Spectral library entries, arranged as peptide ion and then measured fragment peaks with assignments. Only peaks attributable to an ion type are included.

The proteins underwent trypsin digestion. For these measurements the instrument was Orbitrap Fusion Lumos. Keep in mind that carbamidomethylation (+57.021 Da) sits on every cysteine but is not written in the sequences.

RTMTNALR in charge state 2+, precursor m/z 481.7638
112.0860 12 Imm-R-NH3
157.1072 11 y1-H2O
158.0925 24 y1-NH3
175.1188 87 y1
271.1747 10 y2-NH3
472.7591 30 precursor-H2O^2
574.3304 13 y5
604.2844 27 b5
647.3243 27 a6
658.2947 15 b6-NH3
675.3225 60 b6
705.3688 24 y6
760.4128 52 a7
788.4084 57 b7
806.4125 67 y7
962.5173 1000 precursor
Confidence: 0.99

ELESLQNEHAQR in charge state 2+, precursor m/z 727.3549
102.0548 158 a1
175.1186 198 y1
199.0708 125 int(ES-H2O)
215.1385 678 a2
217.0809 96 int(ES)
225.1230 244 b2-H2O
243.1078 46 int(QN)
243.1334 308 b2
303.1760 188 y2
312.1558 91 int(LES-H2O)
330.1660 35 int(LES)
354.1643 109 b3-H2O
372.1761 113 b3
374.2137 348 y3
432.7061 74 y7-H2O^2
441.1965 166 b4-H2O
441.7108 63 y7^2
459.2075 49 b4
511.2724 489 y4
533.2581 76 y9-NH3^2
554.2778 56 b5-H2O
606.2867 63 y10^2
622.3036 61 y5-H2O
640.3151 262 y5
718.3518 159 precursor-H2O^2
718.8470 170 precursor-NH3^2
737.3307 81 y6-NH3
754.3574 800 y6
864.3992 70 y7-H2O
865.3916 491 y7-NH3
882.4141 925 y7
995.4986 376 y8
1065.4989 44 y9-NH3
1082.5325 1000 y9
1193.5646 296 y10-H2O
1211.5742 444 y10
1324.6589 74 y11
Confidence: 0.99